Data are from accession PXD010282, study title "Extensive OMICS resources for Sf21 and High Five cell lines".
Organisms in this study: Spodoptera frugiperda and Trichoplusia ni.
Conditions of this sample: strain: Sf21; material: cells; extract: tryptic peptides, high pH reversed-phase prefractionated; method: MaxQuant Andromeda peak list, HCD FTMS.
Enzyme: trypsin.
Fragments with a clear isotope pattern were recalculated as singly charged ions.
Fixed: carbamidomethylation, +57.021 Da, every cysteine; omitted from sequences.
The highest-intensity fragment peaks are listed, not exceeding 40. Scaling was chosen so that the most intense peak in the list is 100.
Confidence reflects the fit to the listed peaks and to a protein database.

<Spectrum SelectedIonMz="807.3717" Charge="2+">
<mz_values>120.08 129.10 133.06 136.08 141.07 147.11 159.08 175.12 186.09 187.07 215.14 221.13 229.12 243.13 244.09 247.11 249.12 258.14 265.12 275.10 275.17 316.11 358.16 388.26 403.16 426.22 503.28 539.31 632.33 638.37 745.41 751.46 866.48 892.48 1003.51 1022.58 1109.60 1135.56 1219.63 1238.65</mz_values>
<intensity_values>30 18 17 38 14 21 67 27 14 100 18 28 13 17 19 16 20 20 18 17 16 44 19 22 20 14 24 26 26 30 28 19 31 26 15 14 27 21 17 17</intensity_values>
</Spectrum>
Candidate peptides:
1. N[Deamidated]AEYDQFLEDLQK - 98%
Modifications: deamidation on N1
Theoretical neutral mass: 1612.7257 Da
Error: +2.0 ppm
Share of listed intensity explained: 61%
Cleavages seen: 10 of 12
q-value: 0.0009
Measured neutral mass: 1612.729 Da
Stretches of unproven order: N1-A2, D5-Q6
Explained peaks:
mz,ion
147.11,y1
275.17,y2
388.26,y3
503.28,y4
632.33,y5
745.41,y6
892.48,y7
1135.56,y9
187.07,b2
316.11,b3
129.10,y1-H2O
258.14,y2-NH3
1003.51,y8-NH3
159.08,a2
215.14,internal-LE-CO
229.12,internal-DL
243.13,internal-LE
244.09,internal-DQ
358.16,internal-LED
120.08,imm. F
136.08,imm. Y